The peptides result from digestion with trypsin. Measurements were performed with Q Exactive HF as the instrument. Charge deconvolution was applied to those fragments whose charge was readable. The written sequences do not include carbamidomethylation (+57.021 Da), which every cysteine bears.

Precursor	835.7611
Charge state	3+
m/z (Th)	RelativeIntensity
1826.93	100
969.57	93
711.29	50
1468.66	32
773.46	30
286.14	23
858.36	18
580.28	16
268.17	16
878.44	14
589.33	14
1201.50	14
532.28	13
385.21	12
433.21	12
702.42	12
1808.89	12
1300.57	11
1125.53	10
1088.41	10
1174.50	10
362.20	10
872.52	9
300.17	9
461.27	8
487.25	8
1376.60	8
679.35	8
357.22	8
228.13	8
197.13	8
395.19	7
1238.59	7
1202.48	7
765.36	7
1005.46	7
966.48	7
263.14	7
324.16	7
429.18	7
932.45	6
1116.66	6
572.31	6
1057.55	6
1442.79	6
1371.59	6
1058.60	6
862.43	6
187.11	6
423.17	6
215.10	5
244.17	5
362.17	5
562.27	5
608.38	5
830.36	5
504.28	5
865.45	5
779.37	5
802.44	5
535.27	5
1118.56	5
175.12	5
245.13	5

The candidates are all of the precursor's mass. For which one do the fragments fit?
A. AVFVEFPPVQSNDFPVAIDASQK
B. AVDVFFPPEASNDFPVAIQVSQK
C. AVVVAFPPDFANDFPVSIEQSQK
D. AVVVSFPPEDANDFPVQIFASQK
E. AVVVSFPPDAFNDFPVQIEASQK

AVDVFFPPEASNDFPVAIQVSQK, candidate B.

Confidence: 0.99
Identified fragments: internal VS = 187.11, internal PV = 197.13, internal VD = 215.10, internal QV = 228.13, internal FP = 245.13, internal PVA = 268.17, b3 = 286.14, internal PPE = 324.16, a4 = 357.22, y3 = 362.20, b4 = 385.21, internal PPEA = 395.19, y4 = 461.27, a5 = 504.28, b5 = 532.28, y5-NH3 = 572.31, y5 = 589.33, internal PVAIQV = 608.38, b6 = 679.35, y6 = 702.42, y7 = 773.46, y16++ = 865.45, y8 = 872.52, y9 = 969.57, y10 = 1116.66, y17 = 1826.93